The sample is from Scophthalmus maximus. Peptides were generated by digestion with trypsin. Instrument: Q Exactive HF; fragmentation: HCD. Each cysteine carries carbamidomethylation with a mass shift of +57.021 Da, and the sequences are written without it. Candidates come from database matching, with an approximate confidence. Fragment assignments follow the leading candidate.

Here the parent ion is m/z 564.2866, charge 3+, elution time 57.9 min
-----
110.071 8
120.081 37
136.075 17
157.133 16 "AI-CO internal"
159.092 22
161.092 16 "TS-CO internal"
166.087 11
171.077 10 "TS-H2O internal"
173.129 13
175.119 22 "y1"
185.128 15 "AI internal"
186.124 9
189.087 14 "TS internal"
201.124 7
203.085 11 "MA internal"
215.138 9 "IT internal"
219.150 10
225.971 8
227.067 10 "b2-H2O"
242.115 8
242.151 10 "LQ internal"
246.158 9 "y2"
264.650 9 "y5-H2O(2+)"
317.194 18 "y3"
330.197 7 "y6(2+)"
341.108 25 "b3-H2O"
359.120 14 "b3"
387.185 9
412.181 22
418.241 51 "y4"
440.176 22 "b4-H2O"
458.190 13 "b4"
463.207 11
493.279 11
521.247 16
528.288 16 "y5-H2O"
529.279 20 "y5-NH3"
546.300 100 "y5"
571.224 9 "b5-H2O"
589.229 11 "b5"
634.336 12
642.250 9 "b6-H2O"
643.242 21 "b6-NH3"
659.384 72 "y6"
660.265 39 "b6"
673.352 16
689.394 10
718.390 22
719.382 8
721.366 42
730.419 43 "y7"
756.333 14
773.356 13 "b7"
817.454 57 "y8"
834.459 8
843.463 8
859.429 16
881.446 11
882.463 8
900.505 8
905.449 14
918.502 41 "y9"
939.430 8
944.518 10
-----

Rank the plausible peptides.
EDNVMAITSALQTAAR - 0.99

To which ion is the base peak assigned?
That peak, m/z 546.300, is y5: the last 5 residues (QTAAR), charge 1+.

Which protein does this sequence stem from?
Dolichyl-diphosphooligosaccharide--protein glycosyltransferase subunit 2 (F2P81_013115, A0A6A4SPZ3), residues 1326 to 1341 (other genes whose proteins hold it: 2).

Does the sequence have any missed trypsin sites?
No.

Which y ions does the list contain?
y1, y2, y3, y4, y5, y6, y7, y8 and y9.